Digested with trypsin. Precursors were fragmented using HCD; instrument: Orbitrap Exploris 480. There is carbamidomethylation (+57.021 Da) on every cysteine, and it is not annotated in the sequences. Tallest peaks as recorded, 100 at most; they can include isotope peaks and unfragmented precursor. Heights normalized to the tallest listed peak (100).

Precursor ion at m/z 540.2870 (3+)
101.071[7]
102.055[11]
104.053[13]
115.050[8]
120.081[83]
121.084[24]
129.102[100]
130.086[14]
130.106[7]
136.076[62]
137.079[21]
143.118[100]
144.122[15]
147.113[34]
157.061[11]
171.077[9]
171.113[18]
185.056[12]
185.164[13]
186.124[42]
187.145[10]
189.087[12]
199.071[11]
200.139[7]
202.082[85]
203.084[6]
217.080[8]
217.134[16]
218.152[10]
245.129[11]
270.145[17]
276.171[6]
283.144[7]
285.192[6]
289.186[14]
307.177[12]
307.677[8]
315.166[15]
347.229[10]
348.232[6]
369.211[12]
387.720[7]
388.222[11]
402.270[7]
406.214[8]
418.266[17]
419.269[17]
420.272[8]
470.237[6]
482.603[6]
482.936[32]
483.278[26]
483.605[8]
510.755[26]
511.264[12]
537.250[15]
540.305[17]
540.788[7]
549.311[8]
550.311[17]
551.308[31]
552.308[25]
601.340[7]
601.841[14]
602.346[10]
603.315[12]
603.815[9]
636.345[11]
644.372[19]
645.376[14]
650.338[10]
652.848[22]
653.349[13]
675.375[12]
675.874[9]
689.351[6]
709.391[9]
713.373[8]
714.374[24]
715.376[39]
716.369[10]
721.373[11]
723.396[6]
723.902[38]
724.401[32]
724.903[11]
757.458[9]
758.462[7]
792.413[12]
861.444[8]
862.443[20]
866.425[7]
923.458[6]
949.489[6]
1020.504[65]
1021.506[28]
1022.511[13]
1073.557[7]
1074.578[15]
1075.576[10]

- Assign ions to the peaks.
  147.113 y1; 406.214 y3; 537.250 y4; 650.338 y5; 721.373 y6; 792.413 y7; 923.458 y8; 1020.504 y9; 510.755 y9++; 603.315 y11++; 652.848 y12++; 709.391 y13++; 202.082 b2; 315.166 b3; 129.102 y1-H2O; 130.086 y1-NH3; 185.056 b2-NH3; 285.192 internal-VGK; 101.071 imm. Q; 104.053 imm. M; 130.106 y1-H2O isotope; 203.084 b2 isotope; 603.815 y11++ isotope; 653.349 y12++ isotope; 1021.506 y9 isotope; 1022.511 y9 2nd isotope

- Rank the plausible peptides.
  1. SNIVGKPMAALMMQK	99%
Probably co-isolated: GIPFKGQMLNQIAAK, charge 3, m/z 539.30; its peaks: 171.113 b2; 289.186 y3; 402.270 y4; 644.372 y6; 757.458 y7